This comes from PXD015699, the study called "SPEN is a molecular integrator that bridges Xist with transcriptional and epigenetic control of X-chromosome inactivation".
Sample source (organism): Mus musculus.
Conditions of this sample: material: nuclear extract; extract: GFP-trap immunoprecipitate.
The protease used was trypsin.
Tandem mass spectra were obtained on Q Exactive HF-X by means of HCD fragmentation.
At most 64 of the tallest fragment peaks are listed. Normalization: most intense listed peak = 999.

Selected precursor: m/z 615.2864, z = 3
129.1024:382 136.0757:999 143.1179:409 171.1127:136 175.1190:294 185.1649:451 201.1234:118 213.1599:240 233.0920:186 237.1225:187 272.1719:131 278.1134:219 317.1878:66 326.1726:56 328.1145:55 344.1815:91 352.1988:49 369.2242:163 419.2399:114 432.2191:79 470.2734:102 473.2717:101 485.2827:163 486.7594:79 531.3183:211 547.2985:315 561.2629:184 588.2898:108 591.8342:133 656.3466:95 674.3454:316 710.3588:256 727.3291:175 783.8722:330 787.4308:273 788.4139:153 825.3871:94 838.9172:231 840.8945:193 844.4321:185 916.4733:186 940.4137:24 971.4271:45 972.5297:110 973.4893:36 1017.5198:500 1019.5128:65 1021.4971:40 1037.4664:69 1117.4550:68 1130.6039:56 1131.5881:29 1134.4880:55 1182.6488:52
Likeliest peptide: YNIERMPDDYGAPRF [99%]
Modified residues: none
Calculated mass: 1842.8359 Da
Mass error: +0.8 ppm
Protein's organism: Mus musculus
Ions assigned:
* 419.2399 = y3
* 547.2985 = y5
* 710.3588 = y6
* 825.3871 = y7
* 940.4137 = y8
* 1037.4664 = y9
* 727.3291 = y12²⁺
* 783.8722 = y13²⁺
* 840.8945 = y14²⁺
* 278.1134 = b2
* 1134.4880 = b9
* 1117.4550 = b9-NH3
* 328.1145 = internal PDD
* 136.0757 = imm(Y)
Probable co-eluting peptide: VLTELLEQER/2 at m/z 615.34, with y1 175.1190, b2 213.1599, y3 432.2191, y4 561.2629, y5 674.3454, y6 787.4308, y7 916.4733, y8 1017.5198, y9 1130.6039